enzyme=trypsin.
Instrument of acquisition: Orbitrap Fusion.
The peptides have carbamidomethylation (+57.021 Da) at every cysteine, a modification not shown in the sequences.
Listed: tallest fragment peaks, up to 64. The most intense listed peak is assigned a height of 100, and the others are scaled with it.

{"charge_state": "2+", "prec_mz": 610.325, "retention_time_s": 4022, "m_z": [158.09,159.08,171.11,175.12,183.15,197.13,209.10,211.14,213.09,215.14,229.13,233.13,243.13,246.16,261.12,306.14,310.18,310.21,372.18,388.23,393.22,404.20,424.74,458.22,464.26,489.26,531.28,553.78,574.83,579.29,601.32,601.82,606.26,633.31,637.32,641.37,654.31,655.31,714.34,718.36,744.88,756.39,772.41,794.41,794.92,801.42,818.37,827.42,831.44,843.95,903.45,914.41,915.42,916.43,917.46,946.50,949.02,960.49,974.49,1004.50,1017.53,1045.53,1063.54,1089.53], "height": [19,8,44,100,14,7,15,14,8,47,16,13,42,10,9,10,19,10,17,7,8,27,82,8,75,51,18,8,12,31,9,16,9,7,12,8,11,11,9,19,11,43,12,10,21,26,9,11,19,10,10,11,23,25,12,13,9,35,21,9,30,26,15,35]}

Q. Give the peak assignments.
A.
y1 +R 175.12
y2 +A 246.16
y3 +F 393.22
y4 +A 464.26
y5 +D 579.29
y7²⁺ +LR 424.74
y8²⁺ +E 489.26
y9²⁺ +E 553.78
b2 +IE 243.13
b3 +E 372.18
b5 +LR 641.37
b6 +D 756.39
b7 +A 827.42
b8 +F 974.49
b9 +A 1045.53
y1-NH3 158.09
y2-NH3 229.13
y6-NH3 718.36
y7-NH3 831.44
y8-NH3 960.49
y9-NH3 1089.53
a2 215.14
a8 946.50
a9 1017.53
precursor-H2O²⁺ 601.32
precursor-NH3²⁺ 601.82

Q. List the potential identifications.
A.
1) IEELRDAFAR 99%
Probably mixed in: VGIGPSSSHTMGPMVAAAR, 3+, precursor 609.31. Ions: y4 388.23, y8 772.41, y9 903.45, y10 1004.50